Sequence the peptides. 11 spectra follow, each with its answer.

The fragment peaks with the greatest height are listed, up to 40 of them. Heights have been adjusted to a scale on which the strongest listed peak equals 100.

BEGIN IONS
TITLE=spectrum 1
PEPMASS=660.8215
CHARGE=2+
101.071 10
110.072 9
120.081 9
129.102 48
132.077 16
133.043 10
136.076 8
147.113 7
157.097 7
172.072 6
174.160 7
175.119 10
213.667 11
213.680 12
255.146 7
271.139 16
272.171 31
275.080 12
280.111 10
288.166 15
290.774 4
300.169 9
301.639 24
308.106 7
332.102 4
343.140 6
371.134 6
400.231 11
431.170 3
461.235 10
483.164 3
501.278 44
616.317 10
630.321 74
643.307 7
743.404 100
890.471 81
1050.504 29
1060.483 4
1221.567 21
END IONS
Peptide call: VGNC[+57.0215]FLETQPR, probability 0.99
PTMs: carbamidomethylation on C4
Matched peaks:
101.071: imm Q
120.081: imm F
129.102: a2
133.043: imm C(cam)
157.097: b2
172.072: int(GN)
175.119: y1
255.146: y2-NH3
271.139: b3
272.171: y2
275.080: int(NC[+57.0215])
280.111: int(C[+57.0215]F-CO)
308.106: int(C[+57.0215]F)
332.102: int(GNC[+57.0215])
400.231: y3
431.170: b4
501.278: y4
630.321: y5
743.404: y6
890.471: y7
1050.504: y8
1221.567: y10

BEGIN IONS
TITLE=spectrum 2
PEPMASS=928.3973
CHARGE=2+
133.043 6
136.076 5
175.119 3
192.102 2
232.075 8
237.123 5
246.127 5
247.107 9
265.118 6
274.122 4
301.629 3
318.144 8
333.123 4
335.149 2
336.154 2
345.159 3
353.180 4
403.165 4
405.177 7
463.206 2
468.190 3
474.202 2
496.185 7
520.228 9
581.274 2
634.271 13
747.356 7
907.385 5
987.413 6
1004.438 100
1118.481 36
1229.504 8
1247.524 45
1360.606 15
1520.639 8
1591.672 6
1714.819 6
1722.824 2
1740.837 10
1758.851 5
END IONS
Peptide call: YTAC[+57.0215]IENPC[+57.0215]LNGGAC[+57.0215]R, probability 0.99
PTMs: carbamidomethylation on C4, carbamidomethylation on C9 and carbamidomethylation on C15
Organism: Xenopus laevis
Matched peaks:
133.043: imm C(cam)
136.076: imm Y
175.119: y1
232.075: int(AC[+57.0215])
237.123: a2
246.127: int(C[+57.0215]I-CO)
247.107: b2-H2O
265.118: b2
274.122: int(C[+57.0215]I)
318.144: b3-H2O
333.123: int(TAC[+57.0215])
335.149: y2
336.154: b3
345.159: int(AC[+57.0215]I)
403.165: int(C[+57.0215]IE)
463.206: y4
468.190: a4
474.202: int(AC[+57.0215]IE)
496.185: b4
520.228: y5
634.271: y6
747.356: y7
907.385: y8
987.413: y9-NH3
1004.438: y9
1118.481: y10
1229.504: y11-H2O
1247.524: y11
1360.606: y12
1520.639: y13
1591.672: y14

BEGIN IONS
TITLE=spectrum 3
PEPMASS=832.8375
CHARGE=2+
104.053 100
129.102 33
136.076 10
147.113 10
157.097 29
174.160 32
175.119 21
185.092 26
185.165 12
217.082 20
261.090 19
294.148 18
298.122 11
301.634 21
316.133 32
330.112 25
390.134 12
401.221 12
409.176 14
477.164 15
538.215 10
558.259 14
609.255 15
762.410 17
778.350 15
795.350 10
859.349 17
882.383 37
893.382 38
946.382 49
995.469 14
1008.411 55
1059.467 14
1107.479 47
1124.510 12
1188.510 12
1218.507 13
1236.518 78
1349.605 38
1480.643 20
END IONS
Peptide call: DTMEELSSYAEDM[+15.9949]K, probability 0.99
PTMs: oxidation on M13
Matched peaks:
104.053: imm M
129.102: y1-H2O
136.076: imm Y
147.113: y1
217.082: b2
294.148: y2
330.112: b3-H2O
390.134: int(MEE)
409.176: y3
477.164: b4
538.215: y4
609.255: y5
795.350: y7-CH4SO
859.349: y7
882.383: y8-CH4SO
946.382: y8
995.469: y9-CH4SO
1059.467: y9
1124.510: y10-CH4SO
1188.510: y10

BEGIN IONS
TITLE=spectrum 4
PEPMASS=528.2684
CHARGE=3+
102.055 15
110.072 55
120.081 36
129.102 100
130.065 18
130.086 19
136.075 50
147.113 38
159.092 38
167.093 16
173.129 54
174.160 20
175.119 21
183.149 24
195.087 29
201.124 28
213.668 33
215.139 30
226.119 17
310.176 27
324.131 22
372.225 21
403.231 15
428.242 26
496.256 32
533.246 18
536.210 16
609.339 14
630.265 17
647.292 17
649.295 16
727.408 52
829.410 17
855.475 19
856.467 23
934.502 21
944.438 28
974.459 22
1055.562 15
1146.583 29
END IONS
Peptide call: IEGHPDPEVIWYK, probability 0.99
PTMs: none
Matched peaks:
102.055: imm E
110.072: imm H
129.102: y1-H2O
130.086: y1-NH3
136.075: imm Y
147.113: y1
159.092: imm W
215.139: a2
310.176: y2
324.131: int(EGH)
496.256: y3
609.339: y4
649.295: b6
934.502: y7
974.459: b9
1146.583: y9

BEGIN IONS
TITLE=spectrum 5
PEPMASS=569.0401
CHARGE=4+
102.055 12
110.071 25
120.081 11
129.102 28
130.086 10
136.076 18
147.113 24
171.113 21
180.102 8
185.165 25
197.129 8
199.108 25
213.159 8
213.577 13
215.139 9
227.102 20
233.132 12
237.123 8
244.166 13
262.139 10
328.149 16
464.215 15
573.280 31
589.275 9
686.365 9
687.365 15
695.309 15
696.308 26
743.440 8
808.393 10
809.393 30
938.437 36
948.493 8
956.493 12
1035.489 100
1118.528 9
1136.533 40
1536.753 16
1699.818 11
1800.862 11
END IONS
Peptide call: VLM[+15.9949]LTYTQDHVYGNIHQPK, probability 0.90
PTMs: oxidation on M3
Organism: Xenopus laevis
Matched peaks:
110.071: imm H
129.102: y1-H2O
130.086: y1-NH3
136.076: imm Y
147.113: y1
185.165: a2
213.159: b2
244.166: y2
948.493: b8-H2O
956.493: y8
1536.753: y13
1699.818: y14
1800.862: y15

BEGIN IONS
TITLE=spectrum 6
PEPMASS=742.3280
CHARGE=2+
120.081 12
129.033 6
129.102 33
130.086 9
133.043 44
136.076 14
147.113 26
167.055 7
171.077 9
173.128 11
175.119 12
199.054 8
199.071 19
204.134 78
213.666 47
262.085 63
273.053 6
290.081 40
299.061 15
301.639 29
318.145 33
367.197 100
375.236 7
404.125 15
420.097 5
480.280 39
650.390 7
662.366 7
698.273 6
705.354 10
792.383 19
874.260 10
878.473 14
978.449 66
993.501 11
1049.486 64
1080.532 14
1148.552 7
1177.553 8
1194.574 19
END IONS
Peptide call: C[+57.0215]ENSDNNGLIYGK, probability 0.99
PTMs: carbamidomethylation on C1
Organism: Xenopus laevis
Matched peaks:
129.102: y1-H2O
130.086: y1-NH3
133.043: a1
136.076: imm Y
147.113: y1
204.134: y2
262.085: a2
290.081: b2
367.197: y3
404.125: b3
480.280: y4
650.390: y6
874.260: b8-NH3
878.473: y8
993.501: y9
1080.532: y10
1177.553: y11-NH3
1194.574: y11

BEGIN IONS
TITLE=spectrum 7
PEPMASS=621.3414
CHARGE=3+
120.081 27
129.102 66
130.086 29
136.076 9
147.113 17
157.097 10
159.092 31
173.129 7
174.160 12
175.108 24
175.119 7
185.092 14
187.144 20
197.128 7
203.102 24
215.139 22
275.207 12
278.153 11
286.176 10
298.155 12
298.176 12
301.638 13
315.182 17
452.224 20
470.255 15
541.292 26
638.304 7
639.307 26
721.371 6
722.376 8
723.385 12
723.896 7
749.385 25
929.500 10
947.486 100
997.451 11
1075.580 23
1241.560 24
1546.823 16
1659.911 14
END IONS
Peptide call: TTITLAWKPTPTSSVMK, probability 0.99
PTMs: none
Matched peaks:
129.102: y1-H2O
130.086: y1-NH3
147.113: y1
159.092: imm W
175.108: a2
185.092: b2-H2O
187.144: int(TI-CO)
197.128: int(TI-H2O)
203.102: b2
215.139: int(TI)
278.153: y2
286.176: int(TLA)
298.176: b3-H2O
315.182: int(WK)
749.385: y7
947.486: y9
1075.580: y10
1546.823: y14
1659.911: y15

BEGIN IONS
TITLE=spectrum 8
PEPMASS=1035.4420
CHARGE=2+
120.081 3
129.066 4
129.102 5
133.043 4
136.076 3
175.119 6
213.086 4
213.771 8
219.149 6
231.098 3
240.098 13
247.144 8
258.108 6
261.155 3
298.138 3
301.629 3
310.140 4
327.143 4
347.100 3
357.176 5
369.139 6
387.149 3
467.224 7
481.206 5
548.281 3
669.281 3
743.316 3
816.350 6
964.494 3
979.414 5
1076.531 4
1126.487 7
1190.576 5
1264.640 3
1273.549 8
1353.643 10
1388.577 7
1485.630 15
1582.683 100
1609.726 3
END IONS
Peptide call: EQETPPDFFYFSDYER, probability 0.99
PTMs: none
Matched peaks:
120.081: imm F
136.076: imm Y
175.119: y1
213.086: int(PD)
231.098: int(ET)
240.098: b2-H2O
258.108: b2
310.140: int(PPD)
369.139: b3-H2O
387.149: b3
467.224: y3
669.281: y5
743.316: y11++
816.350: y6
979.414: y7
1126.487: y8
1273.549: y9
1388.577: y10
1485.630: y11
1582.683: y12

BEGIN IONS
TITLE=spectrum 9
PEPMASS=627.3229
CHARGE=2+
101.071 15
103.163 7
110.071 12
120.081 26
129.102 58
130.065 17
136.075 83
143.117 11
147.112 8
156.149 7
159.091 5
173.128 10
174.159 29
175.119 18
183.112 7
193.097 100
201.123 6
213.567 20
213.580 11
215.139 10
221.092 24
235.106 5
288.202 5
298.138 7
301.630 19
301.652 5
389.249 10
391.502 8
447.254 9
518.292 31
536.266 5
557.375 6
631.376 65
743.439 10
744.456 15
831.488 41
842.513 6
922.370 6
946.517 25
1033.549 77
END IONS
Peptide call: GYSDSIIETLR, probability 0.99
PTMs: none
Matched peaks:
136.075: imm Y
173.128: int(SI-CO)
175.119: y1
183.112: int(SI-H2O)
193.097: a2
201.123: int(SI)
215.139: int(TL)
221.092: b2
288.202: y2
389.249: y3
518.292: y4
631.376: y5
744.456: y6
831.488: y7
946.517: y8
1033.549: y9

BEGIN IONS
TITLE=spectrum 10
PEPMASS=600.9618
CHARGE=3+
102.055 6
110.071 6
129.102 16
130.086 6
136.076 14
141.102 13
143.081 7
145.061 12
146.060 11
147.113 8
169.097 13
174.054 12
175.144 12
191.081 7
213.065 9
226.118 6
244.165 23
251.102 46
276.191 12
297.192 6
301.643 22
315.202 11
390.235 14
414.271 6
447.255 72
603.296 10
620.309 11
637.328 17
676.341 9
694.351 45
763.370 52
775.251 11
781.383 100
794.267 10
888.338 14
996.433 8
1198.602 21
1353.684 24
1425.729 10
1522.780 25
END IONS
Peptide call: DYPAGVTC[+57.0215]SWHIVAPK, probability 0.90
PTMs: carbamidomethylation on C8
Matched peaks:
110.071: imm H
129.102: y1-H2O
130.086: y1-NH3
136.076: imm Y
147.113: y1
226.118: int(PAG)
244.165: y2
251.102: a2
297.192: y3-H2O
315.202: y3
414.271: y4
1198.602: y10
1425.729: y13
1522.780: y14

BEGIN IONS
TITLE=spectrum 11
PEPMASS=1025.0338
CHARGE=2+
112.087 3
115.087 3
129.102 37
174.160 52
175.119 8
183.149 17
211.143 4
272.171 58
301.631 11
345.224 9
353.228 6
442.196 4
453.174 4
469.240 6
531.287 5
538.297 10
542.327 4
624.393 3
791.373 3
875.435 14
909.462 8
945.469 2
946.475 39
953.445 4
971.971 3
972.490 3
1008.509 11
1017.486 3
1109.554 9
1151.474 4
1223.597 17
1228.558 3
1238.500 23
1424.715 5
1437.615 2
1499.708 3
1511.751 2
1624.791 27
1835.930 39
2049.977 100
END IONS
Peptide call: LTPIGGSSLNTGNALDYVTR, probability 0.90
PTMs: none
Matched peaks:
112.087: imm R-NH3
175.119: y1
538.297: y4
1008.509: y9
1109.554: y10
1223.597: y11
1624.791: y16

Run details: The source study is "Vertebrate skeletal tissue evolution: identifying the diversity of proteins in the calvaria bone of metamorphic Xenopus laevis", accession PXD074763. The sample was taken from Xenopus laevis. The peptides come from proteins digested with trypsin. The mass spectrometer used for acquisition was Q Exactive HF-X. Fragments with a clear isotope pattern were recalculated as singly charged ions.